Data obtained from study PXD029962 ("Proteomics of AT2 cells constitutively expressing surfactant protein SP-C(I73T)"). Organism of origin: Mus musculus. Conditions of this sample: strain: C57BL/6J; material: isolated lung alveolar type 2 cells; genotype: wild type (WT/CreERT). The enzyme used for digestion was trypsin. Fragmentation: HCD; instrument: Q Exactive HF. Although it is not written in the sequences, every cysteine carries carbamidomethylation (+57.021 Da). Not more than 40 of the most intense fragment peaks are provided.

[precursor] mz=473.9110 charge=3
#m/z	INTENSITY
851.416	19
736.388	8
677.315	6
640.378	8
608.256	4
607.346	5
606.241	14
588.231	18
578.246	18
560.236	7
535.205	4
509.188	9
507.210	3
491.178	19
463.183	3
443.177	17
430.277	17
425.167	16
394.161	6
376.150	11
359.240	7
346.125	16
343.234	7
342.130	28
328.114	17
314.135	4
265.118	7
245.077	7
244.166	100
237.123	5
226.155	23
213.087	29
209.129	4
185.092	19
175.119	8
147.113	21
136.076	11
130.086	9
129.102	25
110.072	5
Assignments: Imm-H = 110.07, y1 = 175.12, y3 = 359.24, y4 = 430.28, a5 = 507.21, b5 = 535.21, y6-NH3 = 640.38
Interpretation: GN(-17.03)WGHLDQVAALR
How sure: 30%
Other contenders: GNWGHLDQ(-17.03)VAALR - 10%; none of these - 60%
Positional isomers that this scan does not fully resolve.